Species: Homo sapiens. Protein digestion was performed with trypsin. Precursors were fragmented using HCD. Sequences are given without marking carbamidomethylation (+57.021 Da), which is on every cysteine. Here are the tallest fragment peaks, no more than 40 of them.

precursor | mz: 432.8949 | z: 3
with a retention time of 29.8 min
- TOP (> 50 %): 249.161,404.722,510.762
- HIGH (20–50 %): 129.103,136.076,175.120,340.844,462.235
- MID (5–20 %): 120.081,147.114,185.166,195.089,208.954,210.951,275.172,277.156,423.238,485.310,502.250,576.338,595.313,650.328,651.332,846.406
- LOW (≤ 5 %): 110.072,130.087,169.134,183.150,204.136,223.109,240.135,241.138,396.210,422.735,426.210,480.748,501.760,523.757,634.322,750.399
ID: YIPN(+0.98)GRPWHR (confidence 99%)
Modified residues: deamidation on N4 | Molecular formula: C60H85N19O14 | Precursor mass error: +8.1 ppm | Protein match: RNA-binding motif, single-stranded-interacting protein 1 (RBMS1, P29558) | Residues: 237-246 | Organism: Homo sapiens | Residues the ladder does not order: Y1-I2, G5-R6, P7-H9
Fragment assignments: y8(2+) = 510.762, y6(2+) = 404.722, a2 = 249.161, immonium Y = 136.076, y8(3+) = 340.844, y1 = 175.120, y7(2+) = 462.235, y4 = 595.313, y8-NH3(2+) = 502.250, b2 = 277.156, int PN(+0.98)GR = 426.210, immonium H = 110.072, y6-NH3(2+) = 396.210